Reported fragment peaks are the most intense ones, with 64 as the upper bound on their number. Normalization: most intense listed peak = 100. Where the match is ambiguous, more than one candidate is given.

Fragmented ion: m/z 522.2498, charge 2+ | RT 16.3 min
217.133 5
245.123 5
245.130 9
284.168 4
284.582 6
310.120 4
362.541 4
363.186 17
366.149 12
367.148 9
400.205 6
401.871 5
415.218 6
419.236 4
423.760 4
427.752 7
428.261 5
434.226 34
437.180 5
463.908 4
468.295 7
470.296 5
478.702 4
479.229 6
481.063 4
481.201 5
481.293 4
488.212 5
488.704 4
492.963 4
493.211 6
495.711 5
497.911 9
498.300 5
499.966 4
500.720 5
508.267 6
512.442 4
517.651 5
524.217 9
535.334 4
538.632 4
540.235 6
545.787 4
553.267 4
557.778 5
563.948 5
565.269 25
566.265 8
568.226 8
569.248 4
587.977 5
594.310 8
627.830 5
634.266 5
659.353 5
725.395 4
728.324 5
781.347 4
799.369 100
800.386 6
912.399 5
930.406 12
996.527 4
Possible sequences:
1) LMAYMASKE, confident, 99%
Modified residues: none
Elemental formula: C45H74N10O14S2
Monoisotopic mass: 1042.4827 Da
Precursor mass error: +2.2 ppm
Measured neutral mass: 1042.485 Da
Order not fixed by the main ion series: S7-E9
Peak labels:
363.186 y3+
434.226 y4+
565.269 y5+
728.324 y6+
799.369 y7+
930.406 y8+
245.130 b2+
479.229 b4+
781.347 y7-H2O+
912.399 y8-H2O+
217.133 a2+
366.149 int MAY

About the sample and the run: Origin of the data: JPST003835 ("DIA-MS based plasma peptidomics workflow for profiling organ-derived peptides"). The sample derives from Mus musculus. Experimental condition: material: muscle; extract: endogenous peptide extract. Digestion enzyme: none used. Instrument used: timsTOF HT.